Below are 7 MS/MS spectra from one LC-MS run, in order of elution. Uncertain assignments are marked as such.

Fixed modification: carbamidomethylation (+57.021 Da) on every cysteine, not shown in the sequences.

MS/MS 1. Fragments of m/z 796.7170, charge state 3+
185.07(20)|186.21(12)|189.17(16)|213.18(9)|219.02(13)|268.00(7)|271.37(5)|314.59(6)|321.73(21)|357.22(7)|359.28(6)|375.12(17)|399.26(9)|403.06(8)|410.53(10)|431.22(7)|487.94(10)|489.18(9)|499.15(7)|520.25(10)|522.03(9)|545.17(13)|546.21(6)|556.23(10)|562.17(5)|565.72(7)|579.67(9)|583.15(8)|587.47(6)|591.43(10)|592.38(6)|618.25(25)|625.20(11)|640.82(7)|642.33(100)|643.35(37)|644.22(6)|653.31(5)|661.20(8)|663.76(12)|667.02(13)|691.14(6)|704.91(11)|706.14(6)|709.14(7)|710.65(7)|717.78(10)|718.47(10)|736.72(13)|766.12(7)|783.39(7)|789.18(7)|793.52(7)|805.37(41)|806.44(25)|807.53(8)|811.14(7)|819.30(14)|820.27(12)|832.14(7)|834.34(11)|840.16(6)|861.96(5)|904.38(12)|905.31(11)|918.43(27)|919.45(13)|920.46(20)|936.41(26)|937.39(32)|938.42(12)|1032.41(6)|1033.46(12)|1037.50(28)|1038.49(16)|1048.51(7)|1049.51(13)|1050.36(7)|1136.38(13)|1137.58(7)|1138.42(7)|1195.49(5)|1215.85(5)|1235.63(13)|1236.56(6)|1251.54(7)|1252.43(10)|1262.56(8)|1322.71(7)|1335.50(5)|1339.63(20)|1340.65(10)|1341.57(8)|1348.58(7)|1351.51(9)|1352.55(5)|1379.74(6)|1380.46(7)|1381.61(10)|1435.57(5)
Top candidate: KDLYANNVMSGGTTMYPGIADR(me)
Match confidence: probable, 85%
Runners-up: another sequence or form (unlikely, 15%)
Chemical formula: C102H162N28O34S2 | Precursor error: +1.8 ppm | Bonds covered: 14 of 21 | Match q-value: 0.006 | Measured neutral mass: 2387.129 Da
Annotation: 189.17 y1, 321.73 y6++, 357.22 b3, 375.12 y3, 520.25 b4, 545.17 y5, 546.21 y5 isotope, 642.33 y6, 643.35 y6 isotope, 717.78 b14-H2O++, 783.39 b15-H2O++, 805.37 y7, 806.44 y7 isotope, 819.30 b7, 918.43 b8, 919.45 b8 isotope, 936.41 y8, 1032.41 b9-NH3, 1037.50 y9, 1038.49 y9 isotope, 1049.51 b9, 1050.36 b9 isotope, 1136.38 b10, 1195.49 y11, 1252.43 y12, 1339.63 y13, 1340.65 y13 isotope, 1351.51 b13, 1352.55 b13 isotope, 1435.57 b14-NH3

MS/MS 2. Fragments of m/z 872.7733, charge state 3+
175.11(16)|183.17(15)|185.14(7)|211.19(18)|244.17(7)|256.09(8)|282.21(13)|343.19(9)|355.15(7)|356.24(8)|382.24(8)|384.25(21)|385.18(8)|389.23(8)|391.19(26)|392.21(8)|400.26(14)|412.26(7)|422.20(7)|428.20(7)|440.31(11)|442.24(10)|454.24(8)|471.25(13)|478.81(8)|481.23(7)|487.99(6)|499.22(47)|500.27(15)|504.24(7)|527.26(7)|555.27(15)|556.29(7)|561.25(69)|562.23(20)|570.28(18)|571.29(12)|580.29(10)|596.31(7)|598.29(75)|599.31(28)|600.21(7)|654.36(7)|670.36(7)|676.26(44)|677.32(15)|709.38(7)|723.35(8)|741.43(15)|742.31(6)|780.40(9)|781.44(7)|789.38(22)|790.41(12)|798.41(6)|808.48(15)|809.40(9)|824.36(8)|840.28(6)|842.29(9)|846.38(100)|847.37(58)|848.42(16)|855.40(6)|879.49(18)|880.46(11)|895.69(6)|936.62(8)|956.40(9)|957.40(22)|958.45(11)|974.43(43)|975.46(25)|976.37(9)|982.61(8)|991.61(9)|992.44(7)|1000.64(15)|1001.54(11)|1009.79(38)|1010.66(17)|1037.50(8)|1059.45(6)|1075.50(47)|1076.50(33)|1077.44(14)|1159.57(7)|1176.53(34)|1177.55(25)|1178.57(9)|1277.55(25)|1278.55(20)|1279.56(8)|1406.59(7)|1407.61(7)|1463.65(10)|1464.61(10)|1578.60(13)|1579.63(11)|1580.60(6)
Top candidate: VDKGVVPLAGTDGETTTQ(deam)GLDGLSER
Match confidence: possible, 45%
Runners-up: VDKGVVPLAGTDGETTTQGLDGLSER with an M+1 precursor (unlikely, 30%); another sequence or form (unlikely, 25%)
Deamidation and a 13C precursor both add about 1 Da.
Measured neutral mass: 2615.298 Da
Annotation, taking the likeliest candidate: 175.11 y1, 343.19 b3, 382.24 b4-H2O, 391.19 y3, 392.21 y3 isotope, 400.26 b4, 440.31 b9++, 471.25 a5, 481.23 b5-H2O, 499.22 b5, 500.27 b5 isotope, 504.24 y4, 561.25 y5, 562.23 y5 isotope, 570.28 a6, 580.29 b6-H2O, 596.31 b13-H2O++, 598.29 b6, 599.31 b6 isotope, 676.26 y6, 789.38 y7, 808.48 b8, 809.40 b8 isotope, 846.38 y8, 847.37 y8 isotope, 879.49 b9, 880.46 b9 isotope, 936.62 b10, 957.40 y9-H2O, 975.46 y9, 976.37 y9 isotope, 1009.79 y20++, 1037.50 b11, 1076.50 y10, 1077.44 y10 isotope, 1159.57 y11-H2O, 1177.55 y11, 1178.57 y11 isotope, 1278.55 y12, 1279.56 y12 isotope, 1407.61 y13

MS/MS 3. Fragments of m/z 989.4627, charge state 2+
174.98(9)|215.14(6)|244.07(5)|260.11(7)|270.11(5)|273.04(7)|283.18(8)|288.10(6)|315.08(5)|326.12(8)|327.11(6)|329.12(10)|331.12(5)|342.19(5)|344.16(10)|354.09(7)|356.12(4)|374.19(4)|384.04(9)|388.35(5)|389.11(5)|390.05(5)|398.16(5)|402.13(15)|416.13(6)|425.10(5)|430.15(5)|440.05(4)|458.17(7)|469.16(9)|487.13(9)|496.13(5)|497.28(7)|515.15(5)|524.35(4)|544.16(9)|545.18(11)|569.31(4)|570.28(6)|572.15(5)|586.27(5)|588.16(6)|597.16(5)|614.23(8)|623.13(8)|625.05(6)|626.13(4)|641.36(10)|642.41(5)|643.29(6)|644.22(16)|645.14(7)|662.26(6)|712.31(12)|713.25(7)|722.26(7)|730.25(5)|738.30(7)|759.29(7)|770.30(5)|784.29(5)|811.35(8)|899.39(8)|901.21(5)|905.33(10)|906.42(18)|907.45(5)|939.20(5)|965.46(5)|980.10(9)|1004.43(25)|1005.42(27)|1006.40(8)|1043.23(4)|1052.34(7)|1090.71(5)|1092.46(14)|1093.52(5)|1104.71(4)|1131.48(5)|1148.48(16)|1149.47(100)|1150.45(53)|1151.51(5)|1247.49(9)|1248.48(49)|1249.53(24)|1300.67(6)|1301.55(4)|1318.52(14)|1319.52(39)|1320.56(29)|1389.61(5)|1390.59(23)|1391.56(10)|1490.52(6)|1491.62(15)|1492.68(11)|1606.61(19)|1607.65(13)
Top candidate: GTGGVDTAAVGSVFDVSN(-nh3)ADR
Match confidence: possible, 55%
Runners-up: another sequence or form (possible, 45%)
Measured neutral mass: 1976.911 Da
Annotation: 174.98 y1, 344.16 a5, 354.09 b5-H2O, 440.05 y4-H2O, 458.17 y4, 469.16 b6-H2O, 487.13 b6, 545.18 y5, 570.28 b7-H2O, 588.16 b7, 641.36 b8-H2O, 642.41 b8-H2O isotope, 644.22 y6, 645.14 y6 isotope, 712.31 b9-H2O, 730.25 b9, 759.29 y7, 811.35 b10-H2O, 906.42 y8, 907.45 y8 isotope, 1005.42 y9, 1006.40 y9 isotope, 1092.46 y10, 1093.52 y10 isotope, 1131.48 y11-H2O, 1149.47 y11, 1150.45 y11 isotope, 1248.48 y12, 1249.53 y12 isotope, 1319.52 y13, 1320.56 y13 isotope, 1390.59 y14, 1391.56 y14 isotope, 1491.62 y15, 1492.68 y15 isotope, 1606.61 y16, 1607.65 y16 isotope

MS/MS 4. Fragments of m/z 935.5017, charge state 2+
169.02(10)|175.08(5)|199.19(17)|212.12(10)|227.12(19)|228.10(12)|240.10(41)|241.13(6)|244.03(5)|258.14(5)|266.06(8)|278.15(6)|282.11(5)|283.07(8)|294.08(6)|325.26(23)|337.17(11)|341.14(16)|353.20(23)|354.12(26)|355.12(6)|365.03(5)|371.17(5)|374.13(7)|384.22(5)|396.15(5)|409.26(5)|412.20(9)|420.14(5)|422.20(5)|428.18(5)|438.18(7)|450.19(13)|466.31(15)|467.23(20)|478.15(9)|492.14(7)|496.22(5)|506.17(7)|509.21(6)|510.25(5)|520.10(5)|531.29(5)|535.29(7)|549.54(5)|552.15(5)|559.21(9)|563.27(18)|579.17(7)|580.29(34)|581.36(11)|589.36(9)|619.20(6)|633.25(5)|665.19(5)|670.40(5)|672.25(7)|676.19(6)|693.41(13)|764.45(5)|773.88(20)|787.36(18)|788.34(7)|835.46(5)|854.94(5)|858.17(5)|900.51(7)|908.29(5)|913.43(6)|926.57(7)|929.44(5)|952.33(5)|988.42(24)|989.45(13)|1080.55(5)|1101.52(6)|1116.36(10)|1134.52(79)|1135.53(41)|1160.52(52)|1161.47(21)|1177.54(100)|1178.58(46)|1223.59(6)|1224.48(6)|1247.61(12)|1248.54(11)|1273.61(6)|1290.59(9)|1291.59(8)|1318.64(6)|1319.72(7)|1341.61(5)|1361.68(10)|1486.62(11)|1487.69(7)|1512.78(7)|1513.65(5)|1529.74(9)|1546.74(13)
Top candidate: ILNPAAIPEGQFIDSR(cit)K
Match confidence: likely, 70%
Runners-up: another sequence or form (unlikely, 30%)
Measured neutral mass: 1868.989 Da
Annotation: 199.19 a2, 227.12 b2, 341.14 b3, 374.13 y3-NH3, 420.14 b4-H2O, 438.18 b4, 467.23 y8-H2O++, 506.17 y4, 509.21 b5, 563.27 b6-NH3, 580.29 b6, 581.36 b6 isotope, 589.36 y10++, 619.20 y5, 693.41 b7, 926.57 p-H2O++, 1080.55 y9, 1160.52 y10-NH3, 1161.47 y10-NH3 isotope, 1177.54 y10, 1178.58 y10 isotope, 1223.59 a12, 1273.61 y11-NH3, 1290.59 y11, 1291.59 y11 isotope, 1361.68 y12, 1512.78 y14-NH3, 1513.65 y14-NH3 isotope, 1529.74 y14

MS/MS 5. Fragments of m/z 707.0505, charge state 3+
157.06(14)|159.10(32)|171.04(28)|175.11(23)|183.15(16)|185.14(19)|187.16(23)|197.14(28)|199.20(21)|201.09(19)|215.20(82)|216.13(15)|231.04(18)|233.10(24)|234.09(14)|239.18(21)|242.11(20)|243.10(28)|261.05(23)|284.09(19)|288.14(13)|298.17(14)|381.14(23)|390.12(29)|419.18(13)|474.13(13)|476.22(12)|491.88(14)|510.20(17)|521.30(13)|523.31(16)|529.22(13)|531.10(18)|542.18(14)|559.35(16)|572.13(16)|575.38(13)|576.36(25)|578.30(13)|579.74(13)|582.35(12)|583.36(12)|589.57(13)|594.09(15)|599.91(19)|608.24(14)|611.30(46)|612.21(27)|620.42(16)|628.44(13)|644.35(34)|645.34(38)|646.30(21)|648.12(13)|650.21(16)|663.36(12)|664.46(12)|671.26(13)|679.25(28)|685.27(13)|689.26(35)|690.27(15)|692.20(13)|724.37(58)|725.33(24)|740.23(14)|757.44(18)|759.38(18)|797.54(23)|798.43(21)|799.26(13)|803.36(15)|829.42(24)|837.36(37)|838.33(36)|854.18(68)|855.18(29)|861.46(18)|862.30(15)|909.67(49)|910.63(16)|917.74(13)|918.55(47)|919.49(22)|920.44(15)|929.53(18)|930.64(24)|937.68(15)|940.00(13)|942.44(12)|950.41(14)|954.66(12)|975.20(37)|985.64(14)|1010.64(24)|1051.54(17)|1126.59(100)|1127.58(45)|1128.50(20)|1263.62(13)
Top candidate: VAIQLNDTHPSLAIPELMR with an M+1 precursor
Match confidence: likely, 65%
Runners-up: VAIQ(deam)LNDTHPSLAIPELMR (unlikely, 10%); VAIQLN(deam)DTHPSLAIPELMR (unlikely, 10%)
Measured neutral mass: 2118.130 Da (M+1 peak)
Annotation, taking the likeliest candidate: 157.06 y1-H2O, 171.04 b2, 175.11 y1, 284.09 b3, 288.14 y2-H2O, 419.18 y3, 645.34 y5, 646.30 y5 isotope, 797.54 y14++, 829.42 y7, 837.36 b8-H2O, 854.18 y15++, 942.44 y8, 1126.59 y10, 1127.58 y10 isotope, 1263.62 y11

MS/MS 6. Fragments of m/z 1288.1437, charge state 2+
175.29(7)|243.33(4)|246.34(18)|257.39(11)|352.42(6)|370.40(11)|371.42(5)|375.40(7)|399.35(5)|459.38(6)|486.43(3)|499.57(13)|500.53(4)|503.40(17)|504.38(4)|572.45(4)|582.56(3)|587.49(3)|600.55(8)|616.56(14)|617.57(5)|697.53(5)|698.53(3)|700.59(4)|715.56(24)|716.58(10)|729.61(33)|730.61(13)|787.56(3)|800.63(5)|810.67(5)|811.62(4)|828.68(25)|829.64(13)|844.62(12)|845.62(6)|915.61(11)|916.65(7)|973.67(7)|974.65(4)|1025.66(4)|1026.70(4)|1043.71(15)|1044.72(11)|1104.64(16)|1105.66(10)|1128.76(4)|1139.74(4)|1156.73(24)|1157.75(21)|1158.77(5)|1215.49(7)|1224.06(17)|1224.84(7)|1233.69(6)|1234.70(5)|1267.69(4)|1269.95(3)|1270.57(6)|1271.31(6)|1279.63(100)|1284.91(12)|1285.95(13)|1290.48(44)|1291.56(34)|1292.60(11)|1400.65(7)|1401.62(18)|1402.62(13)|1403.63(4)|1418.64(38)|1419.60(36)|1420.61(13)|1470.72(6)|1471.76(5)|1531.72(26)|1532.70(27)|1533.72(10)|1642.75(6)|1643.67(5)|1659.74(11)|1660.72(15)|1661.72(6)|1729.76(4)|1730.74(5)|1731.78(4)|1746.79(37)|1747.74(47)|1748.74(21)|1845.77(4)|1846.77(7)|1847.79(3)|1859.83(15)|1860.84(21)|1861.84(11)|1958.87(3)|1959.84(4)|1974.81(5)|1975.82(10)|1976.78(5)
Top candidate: KKLETDISQIQ(deam)GEMEDIIQEAR
Match confidence: possible, 60%
Runners-up: KKLETDISQ(deam)IQGEMEDIIQEAR (unlikely, 25%)
Same sequence; the site is what is uncertain.
Measured neutral mass: 2574.273 Da
Annotation, taking the likeliest candidate: 175.29 y1, 246.34 y2, 257.39 b2, 352.42 b3-H2O, 370.40 b3, 375.40 y3, 486.43 y4-NH3, 499.57 b4, 500.53 b4 isotope, 503.40 y4, 504.38 y4 isotope, 572.45 a5, 582.56 b5-H2O, 600.55 b5, 616.56 y5, 617.57 y5 isotope, 697.53 b6-H2O, 715.56 b6, 716.58 b6 isotope, 729.61 y6, 730.61 y6 isotope, 800.63 a7, 810.67 b7-H2O, 828.68 b7, 829.64 b7 isotope, 844.62 y7, 845.62 y7 isotope, 915.61 b8, 916.65 b8 isotope, 973.67 y8, 974.65 y8 isotope, 1025.66 b9-H2O, 1026.70 b9-NH3, 1043.71 b9, 1044.72 b9 isotope, 1104.64 y9, 1105.66 y9 isotope, 1128.76 a10, 1139.74 b10-NH3, 1156.73 b10, 1157.75 b10 isotope, 1224.06 y21++, 1233.69 y10, 1234.70 y10 isotope, 1267.69 b11-H2O, 1279.63 p-H2O++, 1285.95 b11, 1290.48 y11, 1291.56 y11 isotope, 1401.62 y12-H2O, 1402.62 y12-H2O isotope, 1532.70 y13, 1533.72 y13 isotope, 1642.75 y14-H2O, 1643.67 y14-H2O isotope, 1660.72 y14, 1661.72 y14 isotope, 1729.76 y15-H2O, 1730.74 y15-NH3, 1747.74 y15, 1748.74 y15 isotope, 1860.84 y16, 1861.84 y16 isotope, 1958.87 y17-NH3, 1959.84 y17-NH3 isotope, 1975.82 y17, 1976.78 y17 isotope

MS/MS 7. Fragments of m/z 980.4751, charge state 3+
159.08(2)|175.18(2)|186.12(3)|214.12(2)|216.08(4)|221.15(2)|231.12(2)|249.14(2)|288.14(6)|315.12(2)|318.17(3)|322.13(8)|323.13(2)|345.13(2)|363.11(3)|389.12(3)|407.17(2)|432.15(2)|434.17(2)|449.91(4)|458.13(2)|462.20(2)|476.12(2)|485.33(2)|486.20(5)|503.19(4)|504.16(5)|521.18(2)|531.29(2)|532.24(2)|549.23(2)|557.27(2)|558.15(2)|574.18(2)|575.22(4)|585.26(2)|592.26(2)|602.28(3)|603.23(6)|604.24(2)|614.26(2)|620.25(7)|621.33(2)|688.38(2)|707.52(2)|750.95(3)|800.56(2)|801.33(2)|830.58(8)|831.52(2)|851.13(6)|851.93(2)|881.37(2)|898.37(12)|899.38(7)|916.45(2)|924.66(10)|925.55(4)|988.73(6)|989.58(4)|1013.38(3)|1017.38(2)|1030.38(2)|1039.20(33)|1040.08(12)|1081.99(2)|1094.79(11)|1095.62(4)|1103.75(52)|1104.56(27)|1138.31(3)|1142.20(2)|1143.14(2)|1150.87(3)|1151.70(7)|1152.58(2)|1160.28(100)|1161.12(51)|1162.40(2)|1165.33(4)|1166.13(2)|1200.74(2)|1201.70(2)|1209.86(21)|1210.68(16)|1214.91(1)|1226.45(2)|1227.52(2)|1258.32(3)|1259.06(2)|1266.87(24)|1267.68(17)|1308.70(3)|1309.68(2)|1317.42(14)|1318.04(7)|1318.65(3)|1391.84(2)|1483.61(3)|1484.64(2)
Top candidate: ASFTNVIETQ(deam)FTVSGLTEDQRYEFR
Match confidence: possible, 50%
Runners-up: ASFTNVIETQFTVSGLTEDQRYEFR with an M+1 precursor (unlikely, 35%); another sequence or form (unlikely, 15%)
Deamidation and a 13C precursor both add about 1 Da.
Measured neutral mass: 2938.403 Da
Annotation, taking the likeliest candidate: 175.18 y1, 288.14 b3-H2O, 322.13 y2, 389.12 b4-H2O, 407.17 b4, 503.19 b5-H2O, 504.16 b5-NH3, 521.18 b5, 602.28 b6-H2O, 603.23 b6-NH3, 604.24 b6-NH3 isotope, 620.25 b6, 621.33 b6 isotope, 750.95 y12++, 851.13 y14++, 881.37 y6-NH3, 898.37 y6, 924.66 y15++, 1013.38 y7, 1039.20 y17++, 1103.75 y18++, 1160.28 y19++, 1209.86 y20++, 1266.87 y21++, 1317.42 y22++

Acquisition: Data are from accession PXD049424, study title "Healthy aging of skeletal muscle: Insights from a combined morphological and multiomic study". The biological source of the sample is Homo sapiens. Sample conditions: material: skeletal muscle biopsy; clinical group: healthy (no neuromuscular disorder); extract: whole tissue protein lysate, tryptic digest. Cleaved with trypsin. Run on Orbitrap Fusion Lumos, fragmented with HCD. Fragment masses are of low resolution, good to about 0.5 m/z.